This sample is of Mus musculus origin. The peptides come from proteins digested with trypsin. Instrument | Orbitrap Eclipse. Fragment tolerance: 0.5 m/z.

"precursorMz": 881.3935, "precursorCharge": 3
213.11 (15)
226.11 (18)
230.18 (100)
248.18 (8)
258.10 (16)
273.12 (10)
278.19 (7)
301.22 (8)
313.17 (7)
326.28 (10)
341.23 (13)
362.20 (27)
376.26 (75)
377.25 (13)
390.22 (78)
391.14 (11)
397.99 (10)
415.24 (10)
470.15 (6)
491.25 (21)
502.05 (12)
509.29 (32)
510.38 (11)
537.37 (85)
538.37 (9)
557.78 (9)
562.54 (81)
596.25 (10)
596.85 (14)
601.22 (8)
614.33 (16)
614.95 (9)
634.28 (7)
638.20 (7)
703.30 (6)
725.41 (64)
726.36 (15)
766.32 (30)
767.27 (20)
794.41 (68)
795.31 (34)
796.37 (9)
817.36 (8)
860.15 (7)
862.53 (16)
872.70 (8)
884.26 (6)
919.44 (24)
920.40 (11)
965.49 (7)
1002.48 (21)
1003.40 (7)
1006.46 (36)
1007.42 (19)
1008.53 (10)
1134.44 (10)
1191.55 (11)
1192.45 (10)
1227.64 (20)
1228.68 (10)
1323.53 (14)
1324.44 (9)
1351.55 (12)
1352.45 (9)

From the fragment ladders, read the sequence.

For the precursor at m/z 881.3935 in charge state 3+, the neutral mass is 2641.159 Da.

y-ion ladder, read starting at the C-terminus, from H2O plus a proton (19.018):
y1 376.26: +357.24 = K(+229.16)
y2 491.25: +114.99 = D
y3 562.54: +71.29 = A
y4 725.41: +162.87 = Y
y5 862.53: +137.12 = H
y6 919.44: +56.91 = G
Subtracting the last y ion from MH+: 1722.73 = an unassigned stretch

b fragments, read from the N-terminus, starting with one proton (1.007):
b1 390.22: +389.21 = C(+57.02) with the terminal +229.16
b2 537.37: +147.15 = F
b3 634.28: +96.91 = P
b4 794.41: +160.13 = C(+57.02)
b6 1006.46: +212.05 = perhaps D + P, or L/I + V (order unknown)
b8 1191.55: +185.09 = perhaps A + N, or G + Q (order unknown)
b9 1351.55: +160.00 = C(+57.02)

Joining the ladders at b 1351.55 and y 919.44: 372.18 = a gap consistent with W + W

Together the steps give [TMT6plex]-C[Carbamidomethyl]FPC[Carbamidomethyl][212.05 Da][185.09 Da]C[Carbamidomethyl][372.18 Da]GHYADK[TMT6plex], with each open stretch written as its mass.

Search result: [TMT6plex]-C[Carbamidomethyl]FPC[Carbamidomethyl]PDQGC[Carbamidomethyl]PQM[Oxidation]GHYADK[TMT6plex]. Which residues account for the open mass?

- PD: calculated 212.080, observed 212.05
- QG: calculated 185.080, observed 185.09
- PQM[Oxidation]: calculated 372.147, observed 372.18
The whole peptide comes to 2641.159 Da, against 2641.159 measured.

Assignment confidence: confident
Identified fragments: y1 = 376.26 | y2 = 491.25 | y3 = 562.54 | y4 = 725.41 | y5 = 862.53 | y6 = 919.44 | b1 = 390.22 | b2 = 537.37 | b3 = 634.28 | b4 = 794.41 | b6 = 1006.46 | b8 = 1191.55 | b9 = 1351.55 | a1 = 362.20 | a2 = 509.29 | b7 or b17²⁺ = 1134.44 | y1 isotope = 377.25 | b1 isotope = 391.14 | b2 isotope = 538.37 | b4 isotope = 795.31 | y6 isotope = 920.40 | b6 isotope = 1007.42 | b8 isotope = 1192.45 | b9 isotope = 1352.45